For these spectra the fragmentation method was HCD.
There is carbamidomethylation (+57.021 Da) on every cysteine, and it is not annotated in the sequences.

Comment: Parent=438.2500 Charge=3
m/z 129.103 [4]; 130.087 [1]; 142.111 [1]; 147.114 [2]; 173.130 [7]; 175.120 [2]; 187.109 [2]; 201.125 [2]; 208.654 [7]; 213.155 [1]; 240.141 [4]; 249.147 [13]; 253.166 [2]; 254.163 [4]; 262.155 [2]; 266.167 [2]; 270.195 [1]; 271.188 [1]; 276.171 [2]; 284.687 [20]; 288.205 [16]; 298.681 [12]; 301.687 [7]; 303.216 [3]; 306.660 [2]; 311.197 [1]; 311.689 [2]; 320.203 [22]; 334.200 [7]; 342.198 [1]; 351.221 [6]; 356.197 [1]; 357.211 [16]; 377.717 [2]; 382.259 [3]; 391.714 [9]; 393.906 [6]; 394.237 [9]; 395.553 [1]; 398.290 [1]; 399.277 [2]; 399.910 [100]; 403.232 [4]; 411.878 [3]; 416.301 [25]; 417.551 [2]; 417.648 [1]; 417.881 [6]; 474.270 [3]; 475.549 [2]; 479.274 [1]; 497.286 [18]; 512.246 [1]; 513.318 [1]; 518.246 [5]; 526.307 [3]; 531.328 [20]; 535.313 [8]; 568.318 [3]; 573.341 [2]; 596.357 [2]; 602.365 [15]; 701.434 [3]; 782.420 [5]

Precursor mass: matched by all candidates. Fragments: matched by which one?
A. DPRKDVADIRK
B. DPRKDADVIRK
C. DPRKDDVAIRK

A

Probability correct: 99%
Interpreted peaks: {"147.114": "y1", "303.216": "y2", "416.301": "y3", "208.654": "y3^2", "531.328": "y4", "266.167": "y4^2", "602.365": "y5", "301.687": "y5^2", "701.434": "y6", "351.221": "y6^2", "399.910": "y10^3", "497.286": "b4", "249.147": "b4^2", "306.660": "b5^2", "356.197": "b6^2", "782.420": "b7", "391.714": "b7^2", "129.103": "y1-18", "130.087": "y1-17", "398.290": "y3-18", "399.277": "y3-17", "513.318": "y4-18", "479.274": "b4-18", "240.141": "b4-18^2", "382.259": "int(PRK)", "596.357": "int(PRKDV)"}